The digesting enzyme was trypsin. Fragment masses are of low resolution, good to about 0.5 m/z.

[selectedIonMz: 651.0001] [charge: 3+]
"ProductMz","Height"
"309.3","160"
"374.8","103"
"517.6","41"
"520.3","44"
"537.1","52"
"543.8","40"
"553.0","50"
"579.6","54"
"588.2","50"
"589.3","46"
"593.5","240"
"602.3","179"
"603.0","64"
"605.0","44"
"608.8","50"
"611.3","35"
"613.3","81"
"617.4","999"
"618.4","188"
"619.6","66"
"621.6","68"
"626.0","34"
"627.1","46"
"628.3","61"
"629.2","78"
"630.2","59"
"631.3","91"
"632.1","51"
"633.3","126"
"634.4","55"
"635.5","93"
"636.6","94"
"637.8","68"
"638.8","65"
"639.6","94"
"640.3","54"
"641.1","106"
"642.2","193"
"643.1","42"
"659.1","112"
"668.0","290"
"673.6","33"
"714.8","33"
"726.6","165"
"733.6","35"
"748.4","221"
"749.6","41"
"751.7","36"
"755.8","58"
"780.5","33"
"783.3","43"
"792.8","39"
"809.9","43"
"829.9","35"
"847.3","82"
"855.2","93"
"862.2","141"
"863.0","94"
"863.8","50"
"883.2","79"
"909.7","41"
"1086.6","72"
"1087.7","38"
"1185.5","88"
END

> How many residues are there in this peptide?
It has 17 residues.

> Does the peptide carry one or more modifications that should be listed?
No, there is none to report.

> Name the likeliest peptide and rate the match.
ELGSLFSKLEVMPEESR
Match probability: 99%

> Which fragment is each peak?
309.3 y5²⁺; 374.8 y6²⁺; 520.3 y4; 553.0 b10²⁺; 593.5 b11-H2O²⁺; 602.3 b11²⁺ or y16-H2O³⁺; 617.4 y5; 618.4 y5+i; 659.1 b12-H2O²⁺; 668.0 b12²⁺; 726.6 y12²⁺; 748.4 y6; 749.6 y6+i; 847.3 y7; 855.2 y15²⁺; 1086.6 b10-H2O; 1087.7 b10-H2O+i

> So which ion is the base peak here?
What appears at m/z 617.4 is y5, namely the last 5 residues (PEESR), charge 1+.

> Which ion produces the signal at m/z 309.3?
mz=309.3; ion=y5²⁺; description=the last 5 residues (PEESR), charge 2+

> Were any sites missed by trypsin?
1 left uncut: after K8.